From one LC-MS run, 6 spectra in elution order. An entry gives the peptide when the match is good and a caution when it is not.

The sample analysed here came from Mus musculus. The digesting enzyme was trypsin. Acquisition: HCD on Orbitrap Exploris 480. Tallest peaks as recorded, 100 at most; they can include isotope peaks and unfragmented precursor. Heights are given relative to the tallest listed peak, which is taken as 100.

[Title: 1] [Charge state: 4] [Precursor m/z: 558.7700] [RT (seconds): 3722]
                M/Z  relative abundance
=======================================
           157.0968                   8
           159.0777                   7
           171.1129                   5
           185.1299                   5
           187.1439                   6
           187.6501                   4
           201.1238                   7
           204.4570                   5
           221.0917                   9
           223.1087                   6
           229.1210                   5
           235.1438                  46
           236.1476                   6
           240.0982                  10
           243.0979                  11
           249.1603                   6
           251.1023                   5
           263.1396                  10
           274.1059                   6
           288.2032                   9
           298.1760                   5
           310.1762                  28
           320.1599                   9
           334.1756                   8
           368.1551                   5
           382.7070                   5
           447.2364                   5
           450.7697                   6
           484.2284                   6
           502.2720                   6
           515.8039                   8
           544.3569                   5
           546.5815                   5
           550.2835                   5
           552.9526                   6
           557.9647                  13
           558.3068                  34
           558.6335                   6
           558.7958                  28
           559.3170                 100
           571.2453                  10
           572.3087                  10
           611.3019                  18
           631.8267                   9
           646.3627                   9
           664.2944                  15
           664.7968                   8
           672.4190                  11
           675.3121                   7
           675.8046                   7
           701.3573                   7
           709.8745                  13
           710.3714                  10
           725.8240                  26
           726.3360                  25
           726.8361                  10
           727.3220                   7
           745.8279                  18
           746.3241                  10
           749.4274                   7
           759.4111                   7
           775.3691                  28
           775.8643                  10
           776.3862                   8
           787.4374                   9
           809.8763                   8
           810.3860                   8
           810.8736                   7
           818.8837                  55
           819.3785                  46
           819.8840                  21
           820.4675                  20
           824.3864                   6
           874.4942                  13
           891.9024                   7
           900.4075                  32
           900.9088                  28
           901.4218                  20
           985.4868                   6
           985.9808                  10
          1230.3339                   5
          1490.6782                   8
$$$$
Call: VYGLYSVTNSREHDTAEYK
Estimated probability: 0.99
Chemical formula: C98H146N26O34 | Theoretical neutral mass: 2231.0495 Da | Backbone bonds with an ion: 10 of 18 | From protein: Tyrosine-protein phosphatase non-receptor type 6 (Ptpn6, P29351) | Location: 373-391 | Neutral mass: 2231.051 Da
Fragment annotation:
171.1129 int. GL
201.1238 int. VT
221.0917 int. YG
223.1087 int. YS-CO
235.1438 a2+
236.1476 a2+ iso1
251.1023 int. YS
263.1396 b2+
310.1762 y2+
320.1599 b3+
334.1756 int. YGL
484.2284 y12+++
611.3019 y5+
675.3121 y11++
725.8240 y12++
726.3360 y6+
775.3691 y13++
775.8643 y13++ iso1
809.8763 y14-H2O++
818.8837 y14++
819.3785 y14++ iso1
819.8840 y14++ iso2
891.9024 y15-NH3++
900.4075 y15++
900.9088 y15++ iso1
985.4868 y17++
985.9808 y17++ iso1

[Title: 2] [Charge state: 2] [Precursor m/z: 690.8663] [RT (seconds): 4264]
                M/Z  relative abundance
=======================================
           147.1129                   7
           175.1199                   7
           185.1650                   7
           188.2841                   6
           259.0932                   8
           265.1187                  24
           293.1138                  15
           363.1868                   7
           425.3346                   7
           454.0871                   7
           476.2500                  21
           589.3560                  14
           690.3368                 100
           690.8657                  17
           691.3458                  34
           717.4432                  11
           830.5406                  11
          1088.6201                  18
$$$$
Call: YEEEIKILTDK
Estimated probability: 0.99
Chemical formula: C62H101N13O22 | Theoretical neutral mass: 1379.7184 Da | Backbone bonds with an ion: 6 of 10 | Neutral mass: 1379.718 Da
Fragment annotation:
147.1129 y1+
259.0932 int. EE
265.1187 a2+
293.1138 b2+
363.1868 y3+
589.3560 y5+
690.8657 precursor++
717.4432 y6+
830.5406 y7+
1088.6201 y9+

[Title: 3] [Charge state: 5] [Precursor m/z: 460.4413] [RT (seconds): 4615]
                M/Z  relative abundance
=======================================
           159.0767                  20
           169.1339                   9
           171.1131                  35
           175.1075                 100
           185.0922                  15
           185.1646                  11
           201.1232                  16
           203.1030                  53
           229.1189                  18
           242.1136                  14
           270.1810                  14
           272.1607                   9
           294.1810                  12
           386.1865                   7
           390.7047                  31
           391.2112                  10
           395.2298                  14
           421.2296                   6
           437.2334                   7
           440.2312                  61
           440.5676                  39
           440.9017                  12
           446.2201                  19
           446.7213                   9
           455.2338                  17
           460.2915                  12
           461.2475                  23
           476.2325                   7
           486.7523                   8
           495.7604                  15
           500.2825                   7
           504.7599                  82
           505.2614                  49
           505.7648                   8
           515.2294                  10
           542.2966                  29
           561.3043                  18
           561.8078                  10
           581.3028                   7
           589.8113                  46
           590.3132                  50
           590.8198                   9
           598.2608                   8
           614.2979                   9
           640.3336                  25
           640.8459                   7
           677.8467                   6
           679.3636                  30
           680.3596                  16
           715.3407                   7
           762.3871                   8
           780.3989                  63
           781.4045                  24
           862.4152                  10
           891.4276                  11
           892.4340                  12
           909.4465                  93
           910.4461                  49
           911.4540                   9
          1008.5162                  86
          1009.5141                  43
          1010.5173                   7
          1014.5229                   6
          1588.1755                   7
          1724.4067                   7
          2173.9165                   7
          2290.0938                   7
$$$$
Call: AVGLISHVLEQNQEGDAAYRK
Estimated probability: 0.60
Neutral mass: 2297.170 Da
Fragment annotation:
171.1131 b2+
270.1810 int. VGL
390.7047 y7++
391.2112 int. AYR
446.2201 y8-H2O++
446.7213 y8-H2O++ iso1
762.3871 y7-H2O+
780.3989 y7+
781.4045 y7+ iso1
891.4276 y8-H2O+
892.4340 y8-H2O+ iso1
909.4465 y8+
910.4461 y8+ iso1
911.4540 y8+ iso2

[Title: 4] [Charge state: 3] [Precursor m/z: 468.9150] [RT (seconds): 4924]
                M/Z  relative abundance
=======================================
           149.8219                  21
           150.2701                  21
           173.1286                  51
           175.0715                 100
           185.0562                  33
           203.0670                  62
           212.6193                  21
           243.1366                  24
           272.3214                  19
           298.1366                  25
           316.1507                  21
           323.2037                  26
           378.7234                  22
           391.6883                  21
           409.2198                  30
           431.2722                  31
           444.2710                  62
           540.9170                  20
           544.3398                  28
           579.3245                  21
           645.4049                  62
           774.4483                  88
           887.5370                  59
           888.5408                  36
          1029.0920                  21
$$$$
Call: DSDSILETLQRK
Estimated probability: 0.90
Chemical formula: C58H101N17O23 | Theoretical neutral mass: 1403.7256 Da | Backbone bonds with an ion: 5 of 11 | From protein: NADH dehydrogenase [ubiquinone] flavoprotein 2, mitochondrial (Ndufv2, Q9D6J6) | Location: 143-154 | Neutral mass: 1403.723 Da
Fragment annotation:
175.0715 a2+
185.0562 b2-H2O+
203.0670 b2+
243.1366 int. LE
316.1507 int. DSI
323.2037 y5++
378.7234 y6-H2O++
431.2722 y3+
444.2710 y7++
645.4049 y5+
774.4483 y6+
887.5370 y7+
888.5408 y7+ iso1

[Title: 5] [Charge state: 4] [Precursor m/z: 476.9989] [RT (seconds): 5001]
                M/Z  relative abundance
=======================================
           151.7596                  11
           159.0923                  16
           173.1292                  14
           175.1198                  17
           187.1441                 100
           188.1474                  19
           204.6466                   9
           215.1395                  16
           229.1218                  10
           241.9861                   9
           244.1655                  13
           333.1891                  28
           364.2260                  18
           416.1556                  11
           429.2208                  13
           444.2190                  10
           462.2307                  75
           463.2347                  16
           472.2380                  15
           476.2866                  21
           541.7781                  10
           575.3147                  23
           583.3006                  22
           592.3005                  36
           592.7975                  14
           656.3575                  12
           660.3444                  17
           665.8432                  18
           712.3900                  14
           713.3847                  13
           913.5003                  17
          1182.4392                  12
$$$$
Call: KDLDPEREVTFLEASR
Estimated probability: 0.90
Chemical formula: C82H133N23O29 | Theoretical neutral mass: 1903.9640 Da | Backbone bonds with an ion: 7 of 15 | From protein: Ras-related protein Rab-4B (Rab4b, Q91ZR1) | Location: 123-138 | Neutral mass: 1903.966 Da
Fragment annotation:
175.1198 y1+
333.1891 y3+
444.2190 b11+++
462.2307 y4+
463.2347 y4+ iso1
472.2380 b4+
541.7781 b9++
575.3147 y5+
583.3006 b10-H2O++
592.3005 b10++
592.7975 b10++ iso1
660.3444 y11-NH3++
665.8432 b11++
713.3847 b12-H2O++

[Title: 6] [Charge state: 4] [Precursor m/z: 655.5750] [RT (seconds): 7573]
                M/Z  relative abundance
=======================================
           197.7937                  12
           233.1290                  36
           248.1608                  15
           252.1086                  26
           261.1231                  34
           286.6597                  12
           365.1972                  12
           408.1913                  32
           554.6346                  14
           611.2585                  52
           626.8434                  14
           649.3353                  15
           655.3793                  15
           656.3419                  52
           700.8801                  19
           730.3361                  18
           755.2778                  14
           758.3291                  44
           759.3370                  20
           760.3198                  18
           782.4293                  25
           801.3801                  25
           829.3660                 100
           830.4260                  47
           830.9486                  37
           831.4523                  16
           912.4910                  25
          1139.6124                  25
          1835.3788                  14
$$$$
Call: HNIMDFAMPYFIQVMKEYLTK
Estimated probability: 0.90
Chemical formula: C122H183N27O31S3 | Theoretical neutral mass: 2618.2735 Da | Backbone bonds with an ion: 9 of 20 | Neutral mass: 2618.271 Da
Fragment annotation:
233.1290 int. PY-CO
248.1608 y2+
252.1086 b2+
261.1231 int. PY
365.1972 b3+
408.1913 int. PYF
611.2585 b5+
626.8434 y10++
649.3353 int. PYFIQ
730.3361 a6+
758.3291 b6+
759.3370 b6+ iso1
829.3660 b7+
912.4910 y7+
1139.6124 y9+